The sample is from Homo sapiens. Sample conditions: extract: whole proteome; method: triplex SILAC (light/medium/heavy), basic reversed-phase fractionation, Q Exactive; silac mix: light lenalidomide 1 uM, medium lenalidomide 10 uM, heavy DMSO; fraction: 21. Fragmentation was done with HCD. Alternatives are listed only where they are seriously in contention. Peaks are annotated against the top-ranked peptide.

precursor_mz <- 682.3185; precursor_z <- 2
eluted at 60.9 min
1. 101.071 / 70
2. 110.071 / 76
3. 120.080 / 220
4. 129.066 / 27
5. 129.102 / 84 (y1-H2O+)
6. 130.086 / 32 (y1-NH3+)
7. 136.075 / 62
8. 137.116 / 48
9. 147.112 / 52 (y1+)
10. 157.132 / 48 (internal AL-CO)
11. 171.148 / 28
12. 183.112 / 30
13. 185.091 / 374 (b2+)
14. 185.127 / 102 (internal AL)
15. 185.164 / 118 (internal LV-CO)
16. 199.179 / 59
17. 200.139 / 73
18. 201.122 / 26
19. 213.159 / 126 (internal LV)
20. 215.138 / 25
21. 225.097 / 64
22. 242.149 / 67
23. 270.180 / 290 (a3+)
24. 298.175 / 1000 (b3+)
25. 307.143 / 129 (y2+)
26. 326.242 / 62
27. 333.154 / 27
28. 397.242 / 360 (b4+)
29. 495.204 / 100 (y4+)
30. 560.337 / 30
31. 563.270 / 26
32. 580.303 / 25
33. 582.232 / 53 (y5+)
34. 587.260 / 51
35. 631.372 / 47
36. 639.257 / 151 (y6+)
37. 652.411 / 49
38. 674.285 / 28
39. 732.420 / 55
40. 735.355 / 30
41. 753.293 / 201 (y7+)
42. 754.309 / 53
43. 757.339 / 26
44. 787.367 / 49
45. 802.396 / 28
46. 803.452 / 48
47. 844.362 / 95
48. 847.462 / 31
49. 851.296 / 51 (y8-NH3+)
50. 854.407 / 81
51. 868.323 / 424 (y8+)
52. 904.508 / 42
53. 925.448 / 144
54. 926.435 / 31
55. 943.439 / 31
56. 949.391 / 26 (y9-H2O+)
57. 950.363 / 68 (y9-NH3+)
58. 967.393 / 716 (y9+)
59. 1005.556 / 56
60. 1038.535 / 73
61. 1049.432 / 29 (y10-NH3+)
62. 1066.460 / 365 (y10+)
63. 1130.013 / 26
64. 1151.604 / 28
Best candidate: [Acetyl]-AALVVDNGSGMC[Carbamidomethyl]K
Assignment confidence: 99%
PTMs: acetylation on the N-terminus and carbamidomethylation on C12
Elemental formula: C55H94N16O20S2
Mass error: -3.5 ppm
Matched intensity: 70%
Bond coverage: 10 of 12
Species: Homo sapiens
Neutral mass: 1362.622 Da
Order not shown by the fragments: A1-A2, G10-M11